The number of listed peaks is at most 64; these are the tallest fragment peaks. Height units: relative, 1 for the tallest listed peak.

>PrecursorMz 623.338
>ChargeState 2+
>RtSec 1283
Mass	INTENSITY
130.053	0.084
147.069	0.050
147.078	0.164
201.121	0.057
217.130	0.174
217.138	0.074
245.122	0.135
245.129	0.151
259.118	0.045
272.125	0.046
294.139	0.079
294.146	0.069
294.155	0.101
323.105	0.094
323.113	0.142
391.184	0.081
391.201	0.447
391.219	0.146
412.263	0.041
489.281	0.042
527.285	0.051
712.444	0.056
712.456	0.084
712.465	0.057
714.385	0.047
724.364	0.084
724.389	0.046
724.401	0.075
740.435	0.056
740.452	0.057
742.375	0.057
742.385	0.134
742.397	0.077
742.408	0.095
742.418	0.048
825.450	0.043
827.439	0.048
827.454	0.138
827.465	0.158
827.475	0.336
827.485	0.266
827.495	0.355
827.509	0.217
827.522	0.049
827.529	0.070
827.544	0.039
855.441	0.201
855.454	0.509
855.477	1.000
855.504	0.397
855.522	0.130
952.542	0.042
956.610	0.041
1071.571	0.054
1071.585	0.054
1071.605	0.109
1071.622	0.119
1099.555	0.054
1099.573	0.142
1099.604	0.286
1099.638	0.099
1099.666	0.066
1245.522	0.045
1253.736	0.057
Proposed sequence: DGVVRGASIPFQ (0.99)
Modifications: none
Theoretical neutral mass: 1244.6513 Da
Matched intensity: 34%
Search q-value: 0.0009
Labelled peaks: y_1 +Q 147.078, y_2 +F 294.146, y_3 +P 391.201, b_3 +DGV 272.125, b_5 +VR 527.285, b_8 +GAS 742.385, b_9 +I 855.477, b_10 +P 952.542, b_11 +F 1099.604, y_1-17 130.053, b_8-18 724.364, a_8 714.385, a_9 827.485, a_11 1071.605

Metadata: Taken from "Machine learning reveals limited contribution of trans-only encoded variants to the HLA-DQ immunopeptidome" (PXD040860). The sample was obtained from Homo sapiens. Enzyme field: none; sample not digested. Which instrument? TripleTOF 5600.